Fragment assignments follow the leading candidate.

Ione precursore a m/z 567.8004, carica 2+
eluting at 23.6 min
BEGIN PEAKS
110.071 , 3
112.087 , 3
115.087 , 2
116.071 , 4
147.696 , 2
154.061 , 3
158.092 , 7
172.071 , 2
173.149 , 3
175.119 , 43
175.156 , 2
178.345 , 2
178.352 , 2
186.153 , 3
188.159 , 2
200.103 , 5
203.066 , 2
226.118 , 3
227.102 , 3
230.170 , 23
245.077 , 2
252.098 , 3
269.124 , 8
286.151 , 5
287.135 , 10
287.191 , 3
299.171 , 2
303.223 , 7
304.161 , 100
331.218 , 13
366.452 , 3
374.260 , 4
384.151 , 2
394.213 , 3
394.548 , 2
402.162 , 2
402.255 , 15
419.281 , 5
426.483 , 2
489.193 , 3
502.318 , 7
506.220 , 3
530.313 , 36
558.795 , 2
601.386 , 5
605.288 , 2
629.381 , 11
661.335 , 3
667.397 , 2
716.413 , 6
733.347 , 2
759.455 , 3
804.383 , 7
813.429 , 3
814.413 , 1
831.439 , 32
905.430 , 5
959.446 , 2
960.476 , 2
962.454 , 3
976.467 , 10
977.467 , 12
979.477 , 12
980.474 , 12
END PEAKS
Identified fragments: 112.087: imm. R-NH3, 158.092: y1-NH3, 175.119: y1, 200.103: AQ internal, 203.066: SD internal, 230.170: intact tag, 245.077: DE internal, 286.151: y2-H2O, 287.135: y2-NH3, 299.171: AQV internal, 303.223: a1, 304.161: y2, 331.218: b1, 374.260: a2, 402.162: y3-NH3, 402.255: b2, 489.193: y4-NH3, 502.318: a3, 506.220: y4, 530.313: b3, 558.795: precursor-H2O^2, 601.386: a4, 605.288: y5, 629.381: b4, 716.413: b5, 733.347: y6, 804.383: y7, 813.429: b6-H2O, 814.413: b6-NH3, 831.439: b6, 960.476: b7
Peptide: [TMT6plex]-TAQVSDER (99%)
Calculated monoisotopic mass: 1133.5880 Da; Protein: Replication factor C subunit 1 (RFC1, P35251); Position in protein: 272-279

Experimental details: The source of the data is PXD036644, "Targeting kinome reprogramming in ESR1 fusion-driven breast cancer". Organisms in this study: Homo sapiens and Mus musculus. The study profiles proteome, phosphoproteome and enriched kinome of estrogen receptor-positive breast cancer patient-derived xenograft tumors, including ESR1 fusion-driven models, to find kinase reprogramming that could be targeted. Tumors were compared in multiplexed TMT experiments with deep fractionation and by targeted kinobead assays. Digest: trypsin. Instrument and fragmentation method: LTQ Orbitrap, HCD.